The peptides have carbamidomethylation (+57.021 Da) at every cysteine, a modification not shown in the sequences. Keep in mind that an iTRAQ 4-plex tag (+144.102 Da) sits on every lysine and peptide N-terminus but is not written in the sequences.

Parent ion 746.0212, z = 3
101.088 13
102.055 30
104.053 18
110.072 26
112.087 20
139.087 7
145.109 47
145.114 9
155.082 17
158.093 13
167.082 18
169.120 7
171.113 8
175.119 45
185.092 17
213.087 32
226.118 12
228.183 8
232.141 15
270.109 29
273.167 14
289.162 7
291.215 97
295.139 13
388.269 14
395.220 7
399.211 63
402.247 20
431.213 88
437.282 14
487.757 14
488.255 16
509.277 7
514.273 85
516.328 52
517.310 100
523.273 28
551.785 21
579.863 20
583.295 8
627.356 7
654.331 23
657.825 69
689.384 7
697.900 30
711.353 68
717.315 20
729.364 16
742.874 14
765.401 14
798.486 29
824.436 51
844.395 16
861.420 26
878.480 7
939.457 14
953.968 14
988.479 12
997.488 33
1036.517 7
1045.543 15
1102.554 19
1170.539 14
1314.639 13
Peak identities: {"175.119": "y1 +R", "289.162": "y3 +GG", "514.273": "y5 +PQ", "232.141": "b1 +S", "861.420": "b7", "431.213": "b7^2", "487.757": "b8^2 +L", "1045.543": "b9 +A", "523.273": "b9^2", "1102.554": "b10 +G", "551.785": "b10^2", "1314.639": "b12 +PD", "657.825": "b12^2", "742.874": "b14^2 +IG", "158.093": "y1-NH3", "399.211": "y4-H2O", "583.295": "y6-H3PO4", "654.331": "y7-H3PO4", "711.353": "y8-H3PO4", "824.436": "y9-H3PO4", "939.457": "y10-H3PO4", "1036.517": "y11-H3PO4", "729.364": "b6-NH3", "844.395": "b7-NH3", "953.968": "b19-H3PO4^2", "155.082": "internal-GP", "171.113": "internal-IG", "185.092": "internal-PD-CO", "213.087": "internal-PD", "226.118": "internal-PQ", "270.109": "internal-GPD", "102.055": "imm E", "112.087": "imm R-NH3", "145.109": "tag ion", "488.255": "b8^2 isotope"}
Match: SAASREDLAGPDIGAS[+79.9663]PQGGR
Certainty: 0.99
Other candidates: nothing close
Molecular formula: C85[13C]3H147N29[15N]O36P | Backbone bonds with an ion: 10 of 20 | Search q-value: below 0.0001

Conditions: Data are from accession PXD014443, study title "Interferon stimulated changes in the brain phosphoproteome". The sample originates from Mus musculus. The study asks how type I interferon (IFN-α) changes protein phosphorylation in the brain. Primary mouse microglia and astrocytes were treated with IFN-α for 0, 5, 15 and 30 min, and cerebella of transgenic GIFN39 mice with brain-targeted IFN-α production were compared with wild-type mice. Conditions were multiplexed with isobaric labels, and peptides were split into phospho-enriched and non-phosphorylated populations with HILIC fractionation. Conditions of this sample: material: primary astrocytes; extract: singly phosphorylated peptides; fraction: 2. The enzyme used for digestion was trypsin. Spectrometer: Q Exactive.